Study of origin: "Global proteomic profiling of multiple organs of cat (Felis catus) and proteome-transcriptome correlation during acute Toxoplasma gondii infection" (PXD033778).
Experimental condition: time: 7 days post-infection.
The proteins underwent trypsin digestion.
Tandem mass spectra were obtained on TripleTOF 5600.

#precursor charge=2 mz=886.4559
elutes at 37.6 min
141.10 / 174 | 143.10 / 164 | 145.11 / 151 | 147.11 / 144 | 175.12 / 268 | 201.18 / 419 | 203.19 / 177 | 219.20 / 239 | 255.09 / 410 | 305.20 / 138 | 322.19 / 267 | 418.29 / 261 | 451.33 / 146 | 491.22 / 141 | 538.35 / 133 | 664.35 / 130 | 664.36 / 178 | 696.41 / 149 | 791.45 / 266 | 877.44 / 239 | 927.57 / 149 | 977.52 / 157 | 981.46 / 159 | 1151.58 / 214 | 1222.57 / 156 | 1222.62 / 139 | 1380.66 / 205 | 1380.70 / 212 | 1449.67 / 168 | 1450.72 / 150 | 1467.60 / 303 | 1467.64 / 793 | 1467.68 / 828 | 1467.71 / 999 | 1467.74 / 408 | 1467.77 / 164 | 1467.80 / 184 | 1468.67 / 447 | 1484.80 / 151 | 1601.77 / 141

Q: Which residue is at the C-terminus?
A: R (arginine).

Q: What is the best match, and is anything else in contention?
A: (itraq8)-SGTNMGEGLLGEFR, 0.99

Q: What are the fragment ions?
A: 175.12 is y(1) | 322.19 is y(2) | 791.45 is y(7) | 977.52 is y(9) | 1222.57 is y(11) | 1380.66 is y(13) | 664.36 is b(4) | 981.46 is b(7) | 1151.58 is b(9) | 1450.72 is b(12) | 491.22 is y(4)-NH3 | 877.44 is parent-H2O++